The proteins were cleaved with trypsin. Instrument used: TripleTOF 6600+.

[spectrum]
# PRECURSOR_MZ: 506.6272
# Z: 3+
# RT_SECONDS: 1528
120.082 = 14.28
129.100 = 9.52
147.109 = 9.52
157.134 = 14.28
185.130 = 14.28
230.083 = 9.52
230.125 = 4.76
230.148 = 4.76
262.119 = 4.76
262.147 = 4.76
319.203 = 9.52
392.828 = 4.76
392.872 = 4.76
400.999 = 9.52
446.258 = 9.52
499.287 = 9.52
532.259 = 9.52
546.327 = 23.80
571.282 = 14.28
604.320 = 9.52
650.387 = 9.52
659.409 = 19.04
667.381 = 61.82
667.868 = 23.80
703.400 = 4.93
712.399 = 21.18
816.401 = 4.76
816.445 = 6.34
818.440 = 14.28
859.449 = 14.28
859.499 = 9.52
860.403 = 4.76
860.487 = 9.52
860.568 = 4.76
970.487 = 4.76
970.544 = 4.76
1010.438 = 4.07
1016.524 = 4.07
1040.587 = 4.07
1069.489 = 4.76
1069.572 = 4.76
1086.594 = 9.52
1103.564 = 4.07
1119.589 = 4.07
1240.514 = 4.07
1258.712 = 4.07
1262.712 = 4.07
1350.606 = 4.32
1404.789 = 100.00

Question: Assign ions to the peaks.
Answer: 1404.789 is y12, 667.381 is y11(2+), 546.327 is y5, 712.399 is b6, 659.409 is y6, 120.082 is F immonium, 157.134 is a2, 185.130 is b2, 319.203 is y3, 1086.594 is b9, 230.148 is y2-H2O, 1069.572 is b9-NH3

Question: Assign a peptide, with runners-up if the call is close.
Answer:
- IAERLEFLNLATK	very strong